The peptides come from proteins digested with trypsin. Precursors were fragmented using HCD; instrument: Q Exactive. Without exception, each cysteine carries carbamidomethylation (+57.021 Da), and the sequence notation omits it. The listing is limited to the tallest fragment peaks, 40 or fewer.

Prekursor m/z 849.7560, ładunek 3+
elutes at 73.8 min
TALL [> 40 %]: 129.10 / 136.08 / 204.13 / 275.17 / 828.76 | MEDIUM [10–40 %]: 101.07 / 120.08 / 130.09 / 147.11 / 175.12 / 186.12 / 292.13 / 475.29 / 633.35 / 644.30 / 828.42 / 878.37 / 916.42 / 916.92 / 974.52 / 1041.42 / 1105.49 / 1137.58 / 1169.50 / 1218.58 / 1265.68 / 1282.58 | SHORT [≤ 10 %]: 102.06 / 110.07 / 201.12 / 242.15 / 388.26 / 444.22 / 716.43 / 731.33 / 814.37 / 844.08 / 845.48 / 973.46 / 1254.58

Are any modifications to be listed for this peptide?
Yes, specifically oxidation on M8.

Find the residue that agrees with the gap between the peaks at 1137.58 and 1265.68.
The interval measures 128.10 and matches lysine (K), residue mass 128.09.

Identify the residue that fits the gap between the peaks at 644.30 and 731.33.
Measured gap 87.03 versus residue mass 87.03: a match to serine (S).

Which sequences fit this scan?
- SRAEAESM(ox)YQIKYEELQSLAGK - confident, 99%

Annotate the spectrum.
{"101.07": "Imm-Q", "102.06": "Imm-E", "129.10": "y1-18", "130.09": "y1-17", "136.08": "Imm-Y", "147.11": "y1", "186.12": "y2-18", "201.12": "internal-SL", "204.13": "y2", "242.15": "internal-QI", "275.17": "y3", "292.13": "internal-YQ", "388.26": "y4", "444.22": "b4", "475.29": "y5", "633.35": "y11^2", "644.30": "b6", "716.43": "y7", "731.33": "b7", "814.37": "b8-64", "828.42": "precursor-64^3", "828.76": "precursor-64^3 iso1", "844.08": "precursor-17^3", "845.48": "y8", "878.37": "b8", "916.42": "b15^2", "916.92": "b15^2 iso1", "974.52": "y9", "1041.42": "b9", "1137.58": "y10", "1169.50": "b10", "1218.58": "b11-64", "1254.58": "a11", "1265.68": "y11", "1282.58": "b11"}

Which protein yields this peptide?
Keratin, type II cytoskeletal 8 (KRT8, P05787, Homo sapiens), residues 274 to 295.